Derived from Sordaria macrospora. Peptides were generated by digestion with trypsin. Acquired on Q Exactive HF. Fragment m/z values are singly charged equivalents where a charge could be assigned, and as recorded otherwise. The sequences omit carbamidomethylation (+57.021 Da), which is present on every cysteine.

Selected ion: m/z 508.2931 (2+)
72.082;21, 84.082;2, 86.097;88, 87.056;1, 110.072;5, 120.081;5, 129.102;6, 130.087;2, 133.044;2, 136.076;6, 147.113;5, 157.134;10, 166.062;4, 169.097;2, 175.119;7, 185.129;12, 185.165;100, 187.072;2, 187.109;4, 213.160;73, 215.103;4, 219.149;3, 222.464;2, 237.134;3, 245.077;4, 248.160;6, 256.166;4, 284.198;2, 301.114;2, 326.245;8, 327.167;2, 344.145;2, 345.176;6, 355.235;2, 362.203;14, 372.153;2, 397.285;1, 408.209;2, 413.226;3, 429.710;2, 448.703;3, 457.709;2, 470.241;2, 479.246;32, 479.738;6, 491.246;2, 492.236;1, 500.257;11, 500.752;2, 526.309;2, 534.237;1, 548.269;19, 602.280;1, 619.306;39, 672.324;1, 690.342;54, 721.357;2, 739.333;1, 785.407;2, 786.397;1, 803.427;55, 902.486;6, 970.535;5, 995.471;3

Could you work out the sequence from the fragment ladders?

Charge 2+ and m/z 508.2931 put the neutral mass of the precursor at 1014.572 Da.

Reading from the C-terminal end, the y series starts at water plus a proton (19.018):
y1 147.113: +128.095 = K
y2 248.160: +101.047 = T
y3 362.203: +114.043 = N
y4 491.246: +129.043 = E
y5 548.269: +57.023 = G
y6 619.306: +71.037 = A
y7 690.342: +71.036 = A
y8 803.427: +113.085 = L/I
Gap between the last y ion and the whole peptide (MH+): 212.15 = possibly L/I + V

The b-ion series, read from the N-terminus, with a start of 1.007 (one proton):
b2 213.160: +212.153 = possibly L/I + V
b3 326.245: +113.085 = L/I
b4 397.285: +71.040 = A

The steps fix <gap 212.153>LAAGENTK, where a mass stands for residues that they leave open. I and L are not distinguished.

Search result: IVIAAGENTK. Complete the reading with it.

IV weighs 212.152, for the gap of 212.153.
Whole peptide: calculated 1014.571 Da, measured 1014.572.

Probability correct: 99%
Explained peaks:
147.113 y_1
248.160 y_2
362.203 y_3
491.246 y_4
548.269 y_5
619.306 y_6
690.342 y_7
803.427 y_8
213.160 b_2
326.245 b_3
397.285 b_4
129.102 y_1-H2O
130.087 y_1-NH3
345.176 y_3-NH3
602.280 y_6-NH3
786.397 y_8-NH3
185.165 a_2
157.134 internal IA-CO
185.129 internal IA
187.072 internal GE
256.166 internal IAA
284.198 internal VIA
301.114 internal GEN
355.235 internal VIAA
372.153 internal AGEN
72.082 V immonium
84.082 K-NH3 immonium
86.097 L/I immonium
87.056 N immonium